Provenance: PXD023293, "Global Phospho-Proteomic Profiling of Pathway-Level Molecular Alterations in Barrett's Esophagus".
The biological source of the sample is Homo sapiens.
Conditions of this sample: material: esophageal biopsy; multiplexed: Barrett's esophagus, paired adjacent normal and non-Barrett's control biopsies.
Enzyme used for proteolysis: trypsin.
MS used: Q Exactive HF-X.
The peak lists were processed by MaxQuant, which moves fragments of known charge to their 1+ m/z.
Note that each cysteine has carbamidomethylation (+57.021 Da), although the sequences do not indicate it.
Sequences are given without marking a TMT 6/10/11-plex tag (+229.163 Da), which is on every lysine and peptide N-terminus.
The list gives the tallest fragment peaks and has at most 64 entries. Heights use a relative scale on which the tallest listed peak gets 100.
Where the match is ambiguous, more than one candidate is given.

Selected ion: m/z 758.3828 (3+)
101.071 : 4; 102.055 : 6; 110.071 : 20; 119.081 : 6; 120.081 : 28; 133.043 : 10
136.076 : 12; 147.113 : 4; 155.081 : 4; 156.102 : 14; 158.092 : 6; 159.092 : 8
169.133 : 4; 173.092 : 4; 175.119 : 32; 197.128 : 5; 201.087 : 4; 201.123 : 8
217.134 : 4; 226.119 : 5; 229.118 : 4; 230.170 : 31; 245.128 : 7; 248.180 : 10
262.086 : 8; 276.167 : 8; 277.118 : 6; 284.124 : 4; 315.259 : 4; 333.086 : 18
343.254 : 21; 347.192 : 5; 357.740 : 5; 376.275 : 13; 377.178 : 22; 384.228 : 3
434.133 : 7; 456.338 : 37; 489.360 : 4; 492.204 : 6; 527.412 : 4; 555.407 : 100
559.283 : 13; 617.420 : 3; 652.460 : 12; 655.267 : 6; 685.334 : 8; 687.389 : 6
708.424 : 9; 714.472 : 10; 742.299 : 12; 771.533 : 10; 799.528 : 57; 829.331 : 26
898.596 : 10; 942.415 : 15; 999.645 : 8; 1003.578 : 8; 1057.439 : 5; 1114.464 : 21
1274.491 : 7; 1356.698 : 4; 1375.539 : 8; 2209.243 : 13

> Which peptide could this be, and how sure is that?
IIVPFVTCGDLSSYDSDR
Certainty: 0.99

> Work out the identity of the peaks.
120.08 imm. F, 133.04 imm. C(cam), 136.08 imm. Y, 158.09 y1-NH3, 169.13 int VP-CO, 175.12 y1, 197.13 int VP, 201.12 int VT, 217.13 int PF-CO, 229.12 int DL, 230.17 tag ion, 245.13 int PF, 262.09 int TC, 315.26 a1, 333.09 int CGD, 343.25 b1, 377.18 y3, 434.13 int TCGD, 456.34 b2, 492.20 y4, 527.41 a3, 555.41 b3, 652.46 b4, 655.27 y5, 742.30 y6, 771.53 a5, 799.53 b5, 829.33 y7, 898.60 b6, 942.42 y8, 999.65 b7, 1057.44 y9, 1114.46 y10, 1274.49 y11, 1375.54 y12

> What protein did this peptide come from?
tRNA (cytidine(32)/guanosine(34)-2'-O)-methyltransferase (FTSJ1, Q9UET6), residues 231 to 248.

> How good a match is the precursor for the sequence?
Computed m/z 758.3822, giving +0.8 ppm error.

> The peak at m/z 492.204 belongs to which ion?
The peak at m/z 492.204 is the ion y4, which here means the last 4 residues (DSDR), charge 1+.